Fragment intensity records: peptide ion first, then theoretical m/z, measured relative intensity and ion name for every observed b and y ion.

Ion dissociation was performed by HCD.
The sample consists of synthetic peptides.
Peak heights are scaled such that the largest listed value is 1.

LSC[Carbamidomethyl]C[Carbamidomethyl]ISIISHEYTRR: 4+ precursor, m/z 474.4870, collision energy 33
175.119; 0.202 <y1>
201.123; 0.139 <b2>
287.816; 0.022 <y6(3+)>
298.169; 0.021 <y4(2+)>
316.826; 0.023 <y7(3+)>
331.220; 0.008 <y2>
354.521; 0.026 <y8(3+)>
361.154; 0.070 <b3>
362.690; 0.027 <y5(2+)>
392.216; 0.009 <y9(3+)>
421.226; 0.011 <y10(3+)>
431.220; 0.121 <y6(2+)>
474.736; 0.507 <y7(2+)>
512.265; 0.008 <y12(3+)>
521.185; 0.093 <b4>
531.278; 0.774 <y8(2+)>
565.608; 0.048 <y13(3+)>
587.820; 0.362 <y9(2+)>
595.331; 0.044 <y4>
631.336; 1.000 <y10(2+)>
634.269; 0.021 <b5>
687.878; 0.420 <y11(2+)>
721.301; 0.016 <b6>
724.374; 0.025 <y5>
767.893; 0.443 <y12(2+)>
847.909; 0.013 <y13(2+)>
861.433; 0.011 <y6>
948.465; 0.014 <y7>
1061.549; 0.009 <y8>

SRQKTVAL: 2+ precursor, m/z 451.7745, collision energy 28
132.102; 1.000 <y1>
203.139; 0.841 <y2>
244.140; 0.097 <b2>
301.174; 0.087 <b5(2+)>
302.207; 0.060 <y3>
350.709; 0.629 <b6(2+)>
386.227; 0.839 <b7(2+)>
500.294; 0.566 <b4>
601.342; 0.342 <b5>
700.410; 0.948 <b6>

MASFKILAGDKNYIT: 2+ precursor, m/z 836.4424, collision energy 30
120.066; 0.040 <y1>
203.085; 0.473 <b2>
233.150; 0.131 <y2>
290.117; 0.414 <b3>
396.213; 0.023 <y3>
437.185; 0.192 <b4>
510.256; 0.017 <y4>
565.280; 0.337 <b5>
581.818; 0.073 <b11(2+)>
618.353; 0.085 <y11(2+)>
638.351; 0.147 <y5>
638.840; 0.722 <b12(2+)>
678.364; 0.998 <b6>
691.888; 0.024 <y12(2+)>
720.371; 1.000 <b13(2+)>
735.404; 0.064 <y13(2+)>
753.378; 0.050 <y6>
770.922; 0.027 <y14(2+)>
776.913; 0.365 <b14(2+)>
791.448; 0.625 <b7>
810.399; 0.212 <y7>
862.486; 0.462 <b8>
881.436; 0.266 <y8>
919.507; 0.082 <b9>
994.520; 0.302 <y9>
1034.534; 0.292 <b10>
1107.604; 0.210 <y10>
1162.629; 0.140 <b11>
1235.699; 0.117 <y11>
1276.672; 0.109 <b12>
1439.735; 0.111 <b13>
1469.800; 0.027 <y13>